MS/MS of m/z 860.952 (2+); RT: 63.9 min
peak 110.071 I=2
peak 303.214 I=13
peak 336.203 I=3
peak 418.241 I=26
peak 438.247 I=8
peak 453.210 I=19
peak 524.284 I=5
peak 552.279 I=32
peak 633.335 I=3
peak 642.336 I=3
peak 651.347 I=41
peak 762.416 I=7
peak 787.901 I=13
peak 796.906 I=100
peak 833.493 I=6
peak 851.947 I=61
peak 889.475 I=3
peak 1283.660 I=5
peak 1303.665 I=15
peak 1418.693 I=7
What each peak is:
y2 303.214
y3 418.241
y8 889.475
y12 1283.660
y12++ 642.336
b4 438.247
b13 1303.665
b14 1418.693
b15++ 787.901
y12-H2O++ 633.335
precursor-H2O++ 851.947
Ranked matches:
- (-17.03)-QAVRPPAEIVGSDDRK (prob. 0.90)
Modifications: cyclisation to pyroglutamate on the N-terminus; Chemical formula: C73H121N23O25; Intensity explained: 42%; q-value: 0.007

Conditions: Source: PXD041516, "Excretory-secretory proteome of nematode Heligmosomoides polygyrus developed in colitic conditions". Sample origin: Heligmosomoides polygyrus bakeri. Experimental condition: material: excretory-secretory products; time: L4 stage (6 days post infection). Enzyme used for proteolysis: trypsin. Which instrument? LTQ Orbitrap Elite.